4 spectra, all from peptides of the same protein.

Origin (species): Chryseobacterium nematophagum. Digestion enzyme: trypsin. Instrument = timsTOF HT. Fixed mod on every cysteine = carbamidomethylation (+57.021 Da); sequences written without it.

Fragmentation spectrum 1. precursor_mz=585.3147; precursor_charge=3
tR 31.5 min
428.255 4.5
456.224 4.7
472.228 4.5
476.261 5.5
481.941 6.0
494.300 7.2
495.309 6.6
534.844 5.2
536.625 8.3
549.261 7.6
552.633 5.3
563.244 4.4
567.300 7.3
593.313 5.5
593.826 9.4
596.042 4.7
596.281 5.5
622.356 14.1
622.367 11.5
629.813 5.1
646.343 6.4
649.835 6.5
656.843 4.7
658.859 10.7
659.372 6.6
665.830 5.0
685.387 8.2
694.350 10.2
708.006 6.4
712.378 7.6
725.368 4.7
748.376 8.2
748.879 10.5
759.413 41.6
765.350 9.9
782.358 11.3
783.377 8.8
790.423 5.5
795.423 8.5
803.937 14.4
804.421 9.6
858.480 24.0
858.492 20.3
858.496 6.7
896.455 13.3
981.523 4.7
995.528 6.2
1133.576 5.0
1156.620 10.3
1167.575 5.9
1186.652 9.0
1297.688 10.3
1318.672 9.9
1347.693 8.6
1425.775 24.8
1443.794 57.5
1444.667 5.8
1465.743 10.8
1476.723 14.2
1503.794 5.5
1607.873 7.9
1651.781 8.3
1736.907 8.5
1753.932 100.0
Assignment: FYKENTLVHQSFIK (0.99)
Annotation: int(NTLV) = 428.26, y12^3 = 481.94, y4 = 494.30, y10^2 = 593.83, y5 = 622.36, y11-NH3^2 = 649.84, b11-NH3^2 = 665.83, y6 = 759.41, b6-H2O = 765.35, b6 = 783.38, b13-H2O^2 = 795.42, y13^2 = 803.94, b13^2 = 804.42, y7 = 858.48, b7 = 896.46, b8 = 995.53, y10 = 1186.65, y11-H2O = 1297.69, b11 = 1347.69, y12-H2O = 1425.78, y12 = 1443.79, b12-H2O = 1476.72, precursor = 1753.93

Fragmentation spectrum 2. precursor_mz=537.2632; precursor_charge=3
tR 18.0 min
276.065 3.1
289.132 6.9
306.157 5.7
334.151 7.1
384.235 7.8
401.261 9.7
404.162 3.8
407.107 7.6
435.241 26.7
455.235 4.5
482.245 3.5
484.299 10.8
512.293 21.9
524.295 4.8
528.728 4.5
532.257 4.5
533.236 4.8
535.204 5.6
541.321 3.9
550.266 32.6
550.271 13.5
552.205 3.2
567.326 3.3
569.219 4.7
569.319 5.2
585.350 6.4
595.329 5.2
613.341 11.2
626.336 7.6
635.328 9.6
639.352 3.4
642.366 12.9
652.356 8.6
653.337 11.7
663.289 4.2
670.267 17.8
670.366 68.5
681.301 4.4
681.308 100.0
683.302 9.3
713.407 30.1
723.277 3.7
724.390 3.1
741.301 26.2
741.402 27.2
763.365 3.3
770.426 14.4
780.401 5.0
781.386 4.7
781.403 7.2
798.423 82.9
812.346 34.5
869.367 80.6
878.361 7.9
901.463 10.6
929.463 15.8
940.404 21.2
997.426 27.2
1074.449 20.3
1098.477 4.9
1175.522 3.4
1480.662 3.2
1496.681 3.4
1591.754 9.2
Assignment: LRNQTGAGMMDCKK (0.99)
Annotation: int(DC) = 276.07, int(CK) = 289.13, b3 = 384.24, int(DCK) = 404.16, int(MDC) = 407.11, y3 = 435.24, a4 = 484.30, b4 = 512.29, y4-H2O = 532.26, y4-NH3 = 533.24, int(MDCK) = 535.20, y4 = 550.27, a5 = 585.35, b5-H2O = 595.33, b5 = 613.34, a6 = 642.37, b6-H2O = 652.36, b6-NH3 = 653.34, y5-H2O = 663.29, b6 = 670.37, y5 = 681.31, a7 = 713.41, b7 = 741.40, a8 = 770.43, b8-NH3 = 781.40, b8 = 798.42, y6 = 812.35, y7 = 869.37, a9 = 901.46, b9 = 929.46, y8 = 940.40, y9 = 997.43, y10 = 1098.48, b11 = 1175.52, y13 = 1496.68

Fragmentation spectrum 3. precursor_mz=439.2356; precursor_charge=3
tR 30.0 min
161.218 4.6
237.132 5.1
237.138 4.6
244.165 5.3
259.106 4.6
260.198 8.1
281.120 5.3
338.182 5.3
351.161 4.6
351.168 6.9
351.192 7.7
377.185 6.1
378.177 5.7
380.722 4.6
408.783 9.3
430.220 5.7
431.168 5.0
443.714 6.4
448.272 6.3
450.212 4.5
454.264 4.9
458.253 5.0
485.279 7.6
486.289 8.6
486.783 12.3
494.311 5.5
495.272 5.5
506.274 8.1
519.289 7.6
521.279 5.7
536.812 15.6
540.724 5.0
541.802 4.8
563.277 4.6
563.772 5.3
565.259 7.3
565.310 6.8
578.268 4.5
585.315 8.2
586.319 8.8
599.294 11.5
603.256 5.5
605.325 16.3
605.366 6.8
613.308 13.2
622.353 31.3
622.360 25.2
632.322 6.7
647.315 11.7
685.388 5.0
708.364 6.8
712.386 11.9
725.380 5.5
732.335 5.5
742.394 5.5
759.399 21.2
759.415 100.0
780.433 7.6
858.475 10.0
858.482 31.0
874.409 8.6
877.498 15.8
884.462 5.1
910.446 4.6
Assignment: ENTLVHQSFIK (0.90)
Annotation: y2 = 260.20, y8^2 = 486.29, y9^2 = 536.81, y10-NH3^2 = 585.32, y5-NH3 = 605.33, y5 = 622.35, y6-NH3 = 742.39, y6 = 759.42, y7 = 858.48

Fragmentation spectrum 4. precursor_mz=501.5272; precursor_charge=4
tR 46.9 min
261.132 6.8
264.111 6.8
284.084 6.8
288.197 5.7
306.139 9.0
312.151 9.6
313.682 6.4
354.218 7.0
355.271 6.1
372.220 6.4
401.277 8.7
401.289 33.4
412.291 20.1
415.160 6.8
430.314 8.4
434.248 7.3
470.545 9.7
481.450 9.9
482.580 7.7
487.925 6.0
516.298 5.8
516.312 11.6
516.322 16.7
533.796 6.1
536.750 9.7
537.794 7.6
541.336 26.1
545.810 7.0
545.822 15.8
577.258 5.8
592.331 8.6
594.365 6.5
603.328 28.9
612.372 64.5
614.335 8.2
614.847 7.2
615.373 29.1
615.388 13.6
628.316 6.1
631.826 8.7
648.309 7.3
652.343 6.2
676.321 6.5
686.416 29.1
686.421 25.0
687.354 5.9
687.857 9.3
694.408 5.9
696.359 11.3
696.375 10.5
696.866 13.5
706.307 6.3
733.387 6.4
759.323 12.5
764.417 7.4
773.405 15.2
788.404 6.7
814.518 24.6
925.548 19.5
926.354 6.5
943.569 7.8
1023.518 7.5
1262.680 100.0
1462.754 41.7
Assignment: KALVEAEGDFEKAVDILR (0.99)
Annotation: y3 = 401.29, b4 = 412.29, y4 = 516.31, b5 = 541.34, y9^2 = 545.82, b6-H2O = 594.37, y10^2 = 603.33, b6 = 612.37, y5 = 615.39, y6 = 686.42, y12-H2O^2 = 687.35, y12-NH3^2 = 687.86, y12^2 = 696.36, y12^2 M+1 = 696.87, y7 = 814.52, y8-H2O = 925.55, y8 = 943.57, y11 = 1262.68, y13 = 1462.75

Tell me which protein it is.
Elongation factor Ts (tsf, A0A3M7L7Q4).

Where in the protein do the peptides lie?
LRNQTGAGMMDCKK (12-25), KALVEAEGDFEKAVDILR (25-42), FYKENTLVHQSFIK (233-246), ENTLVHQSFIK (236-246).

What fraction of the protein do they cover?
16% of the sequence (45 out of 273 residues).